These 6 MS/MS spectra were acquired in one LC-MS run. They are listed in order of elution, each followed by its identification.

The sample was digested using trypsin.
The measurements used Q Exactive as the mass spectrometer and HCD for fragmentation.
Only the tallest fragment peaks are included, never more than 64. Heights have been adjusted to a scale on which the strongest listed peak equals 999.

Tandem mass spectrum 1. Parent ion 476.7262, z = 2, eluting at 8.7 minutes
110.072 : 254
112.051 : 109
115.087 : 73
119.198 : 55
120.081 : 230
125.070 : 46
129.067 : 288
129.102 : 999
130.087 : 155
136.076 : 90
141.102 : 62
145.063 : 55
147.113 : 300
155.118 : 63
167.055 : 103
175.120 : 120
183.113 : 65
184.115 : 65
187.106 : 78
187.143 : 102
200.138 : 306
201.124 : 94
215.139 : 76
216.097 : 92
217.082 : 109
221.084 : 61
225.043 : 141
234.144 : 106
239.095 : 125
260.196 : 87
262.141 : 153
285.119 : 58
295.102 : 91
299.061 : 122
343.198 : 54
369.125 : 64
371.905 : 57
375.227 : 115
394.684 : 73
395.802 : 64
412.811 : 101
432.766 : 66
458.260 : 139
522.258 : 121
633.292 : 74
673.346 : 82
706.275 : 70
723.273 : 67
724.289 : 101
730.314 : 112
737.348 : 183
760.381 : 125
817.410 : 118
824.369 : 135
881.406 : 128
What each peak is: 147.113 y1+ +K, 262.141 y2+ +D, 375.227 y3+ +L, 522.258 y4+ +M[Oxidation], 737.348 y6+ +SQ, 824.369 y7+ +S, 881.406 y8+ +G, 129.067 b2+ +AG, 216.097 b3+ +S, 129.102 y1-H2O+, 130.087 y1-NH3+, 458.260 y4-CH4SO+, 633.292 y5-NH3+, 673.346 y6-CH4SO+, 760.381 y7-CH4SO+, 285.119 b4-H2O+
What it could be: {"AGSSQM[Oxidation]LDK": 0.99}
Formula: C37H65N11O16S

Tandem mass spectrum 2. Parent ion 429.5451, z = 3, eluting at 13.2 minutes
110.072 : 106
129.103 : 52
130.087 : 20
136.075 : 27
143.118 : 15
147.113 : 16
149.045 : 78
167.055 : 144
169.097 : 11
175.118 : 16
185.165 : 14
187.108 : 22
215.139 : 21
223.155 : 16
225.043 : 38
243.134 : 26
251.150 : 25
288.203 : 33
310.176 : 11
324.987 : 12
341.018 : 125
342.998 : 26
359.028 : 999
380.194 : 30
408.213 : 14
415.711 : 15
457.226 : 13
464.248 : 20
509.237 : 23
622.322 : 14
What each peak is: 147.113 y1+ +K, 310.176 y2+ +Y, 251.150 b2+ +HL, 380.194 b3+ +E, 509.237 b4+ +E, 622.322 b5+ +L, 415.711 b7++ +HA, 129.103 y1-H2O+, 130.087 y1-NH3+, 464.248 y4-CH4SO+, 223.155 a2+, 408.213 parent-CH4SO+++, 110.072 H immonium, 136.075 Y immonium
What it could be: {"HLEELHAM[Oxidation]YK": 0.99}
Formula: C57H87N15O17S

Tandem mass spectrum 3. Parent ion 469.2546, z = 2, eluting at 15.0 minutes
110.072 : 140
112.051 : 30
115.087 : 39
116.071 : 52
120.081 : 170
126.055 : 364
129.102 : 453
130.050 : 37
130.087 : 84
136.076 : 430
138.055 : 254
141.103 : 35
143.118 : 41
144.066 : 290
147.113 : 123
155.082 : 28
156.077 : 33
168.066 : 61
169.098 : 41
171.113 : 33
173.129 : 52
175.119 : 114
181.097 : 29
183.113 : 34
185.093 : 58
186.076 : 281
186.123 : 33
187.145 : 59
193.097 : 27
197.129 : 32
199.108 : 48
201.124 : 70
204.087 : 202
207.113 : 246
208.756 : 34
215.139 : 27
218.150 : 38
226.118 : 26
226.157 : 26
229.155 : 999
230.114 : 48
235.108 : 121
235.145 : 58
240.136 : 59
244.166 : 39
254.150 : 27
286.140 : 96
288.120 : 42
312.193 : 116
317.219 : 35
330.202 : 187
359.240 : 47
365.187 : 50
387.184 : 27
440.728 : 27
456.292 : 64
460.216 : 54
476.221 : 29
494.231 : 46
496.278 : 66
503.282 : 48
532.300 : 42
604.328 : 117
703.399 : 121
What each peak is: 147.113 y1+ +K, 218.150 y2+ +A, 317.219 y3+ +V, 503.282 y5+ +GE, 604.328 y6+ +T, 703.399 y7+ +V, 235.108 b2+ +AY, 129.102 y1-H2O+, 130.087 y1-NH3+, 201.124 y2-NH3+, 207.113 a2+, 286.140 GEV internal, 288.120 TGE internal, 136.076 Y immonium
What it could be: {"AYVTGEVAK": 0.99}
Formula: C42H68N10O14

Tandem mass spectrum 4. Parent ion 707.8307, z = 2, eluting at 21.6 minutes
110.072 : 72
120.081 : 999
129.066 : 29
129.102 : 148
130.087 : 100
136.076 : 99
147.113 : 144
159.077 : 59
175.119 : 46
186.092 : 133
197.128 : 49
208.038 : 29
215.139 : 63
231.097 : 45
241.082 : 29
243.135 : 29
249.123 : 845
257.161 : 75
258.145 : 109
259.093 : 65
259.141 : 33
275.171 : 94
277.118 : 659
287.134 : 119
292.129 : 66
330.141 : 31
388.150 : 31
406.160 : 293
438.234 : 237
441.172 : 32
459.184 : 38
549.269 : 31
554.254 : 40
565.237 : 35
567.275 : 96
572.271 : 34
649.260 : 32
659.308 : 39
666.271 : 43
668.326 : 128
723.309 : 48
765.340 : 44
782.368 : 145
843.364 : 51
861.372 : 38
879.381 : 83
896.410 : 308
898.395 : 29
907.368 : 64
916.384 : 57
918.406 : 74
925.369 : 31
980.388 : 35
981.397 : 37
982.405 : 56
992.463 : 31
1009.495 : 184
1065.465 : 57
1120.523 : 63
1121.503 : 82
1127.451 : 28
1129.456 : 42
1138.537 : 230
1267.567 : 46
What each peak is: 147.113 y1+ +K, 275.171 y2+ +Q, 438.234 y3+ +Y, 567.275 y4+ +E, 668.326 y5+ +T, 782.368 y6+ +N, 896.410 y7+ +N, 1009.495 y8+ +L, 1138.537 y9+ +E, 277.118 b2+ +FE, 406.160 b3+ +E, 129.102 y1-H2O+, 130.087 y1-NH3+, 257.161 y2-H2O+, 258.145 y2-NH3+, 549.269 y4-H2O+, 765.340 y6-NH3+, 879.381 y7-NH3+, 992.463 y8-NH3+, 1120.523 y9-H2O+, 1121.503 y9-NH3+, 388.150 b3-H2O+, 249.123 a2+, 215.139 EL-CO internal, 231.097 TE internal, 241.082 EE-H2O internal, 243.135 EL internal, 259.093 EE internal, 292.129 YQ internal, 330.141 NNT internal, 459.184 NNTE internal, 120.081 F immonium, 136.076 Y immonium
What it could be: {"FEELNNTEYQK": 0.99}
Formula: C62H91N15O23

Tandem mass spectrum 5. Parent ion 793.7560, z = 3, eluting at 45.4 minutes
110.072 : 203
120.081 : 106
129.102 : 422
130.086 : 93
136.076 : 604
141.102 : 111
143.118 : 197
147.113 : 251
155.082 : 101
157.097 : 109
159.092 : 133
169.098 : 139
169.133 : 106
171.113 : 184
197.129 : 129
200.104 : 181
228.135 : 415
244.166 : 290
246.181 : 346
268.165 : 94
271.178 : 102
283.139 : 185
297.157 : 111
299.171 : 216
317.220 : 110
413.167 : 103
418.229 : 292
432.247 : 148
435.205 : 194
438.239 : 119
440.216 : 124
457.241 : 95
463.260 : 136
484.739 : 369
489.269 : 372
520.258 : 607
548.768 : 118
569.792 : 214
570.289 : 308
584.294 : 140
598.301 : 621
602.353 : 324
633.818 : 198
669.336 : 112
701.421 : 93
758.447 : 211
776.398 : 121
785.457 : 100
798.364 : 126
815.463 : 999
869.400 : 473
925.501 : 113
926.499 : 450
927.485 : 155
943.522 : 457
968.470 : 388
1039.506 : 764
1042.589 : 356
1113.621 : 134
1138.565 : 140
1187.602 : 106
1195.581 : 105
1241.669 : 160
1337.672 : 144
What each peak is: 147.113 y1+ +K, 246.181 y2+ +V, 418.229 y4+ +GD, 489.269 y5+ +A, 602.353 y6+ +L, 701.421 y7+ +V, 758.447 y8+ +G, 815.463 y9+ +G, 943.522 y10+ +Q, 1042.589 y11+ +V, 1113.621 y12+ +A, 457.241 b4+, 798.364 b7+ +PDE, 869.400 b8+ +A, 435.205 b8++, 968.470 b9+ +V, 484.739 b9++, 1039.506 b10+ +A, 520.258 b10++, 1138.565 b11+ +V, 569.792 b11++, 598.301 b12++ +G, 633.818 b13++ +A, 1337.672 b14+ +A, 669.336 b14++, 129.102 y1-H2O+, 130.086 y1-NH3+, 925.501 y10-H2O+, 926.499 y10-NH3+, 463.260 y10-H2O++, 440.216 b4-NH3+, 143.118 AV-CO internal, 157.097 VG internal, 171.113 AV internal, 200.104 GAA internal, 228.135 VQ internal, 299.171 AVQ internal, 413.167 PDEA internal
What it could be: {"KDVNPDEAVAVGAAVQGGVLAGDVK": 0.99}
Formula: C102H171N29O36

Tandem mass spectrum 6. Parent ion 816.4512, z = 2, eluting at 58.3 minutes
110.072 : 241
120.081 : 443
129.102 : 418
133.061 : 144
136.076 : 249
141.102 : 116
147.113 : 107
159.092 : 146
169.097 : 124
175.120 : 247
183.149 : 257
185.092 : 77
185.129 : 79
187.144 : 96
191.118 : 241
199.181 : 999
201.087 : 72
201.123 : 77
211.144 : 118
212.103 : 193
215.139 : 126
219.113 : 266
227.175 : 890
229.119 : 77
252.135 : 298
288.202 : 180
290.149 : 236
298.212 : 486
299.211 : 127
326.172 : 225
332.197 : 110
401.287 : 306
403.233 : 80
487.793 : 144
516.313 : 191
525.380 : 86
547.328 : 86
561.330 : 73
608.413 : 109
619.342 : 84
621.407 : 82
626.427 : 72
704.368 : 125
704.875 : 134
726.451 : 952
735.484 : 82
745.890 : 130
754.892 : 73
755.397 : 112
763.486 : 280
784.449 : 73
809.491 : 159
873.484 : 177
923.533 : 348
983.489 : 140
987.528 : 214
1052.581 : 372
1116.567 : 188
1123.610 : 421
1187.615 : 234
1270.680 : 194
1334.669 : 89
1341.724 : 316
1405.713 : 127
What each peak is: 175.120 y1+ +R, 288.202 y2+ +L, 401.287 y3+ +I, 726.451 y6+ +PID, 873.484 y7+ +M[Oxidation], 987.528 y8+ +N, 1187.615 y10+ +AE, 1334.669 y11+ +F, 1405.713 y12+ +A, 227.175 b2+ +LI, 298.212 b3+ +A, 516.313 b5+ +FA, 1116.567 b10+, 809.491 y7-CH4SO+, 923.533 y8-CH4SO+, 1123.610 y10-CH4SO+, 1270.680 y11-CH4SO+, 1052.581 b10-CH4SO+, 199.181 a2+, 784.449 parent-CH4SO++, 183.149 PI-CO internal, 185.129 IA internal, 191.118 AF-CO internal, 201.087 AE internal, 201.123 ID-CO internal, 211.144 PI internal, 219.113 AF internal, 229.119 ID internal, 290.149 AFA internal, 326.172 PID internal, 332.197 IAF internal, 403.233 IAFA internal, 120.081 F immonium
What it could be: {"LIAFAENM[Oxidation]PIDILR": 0.99}
Formula: C74H122N18O21S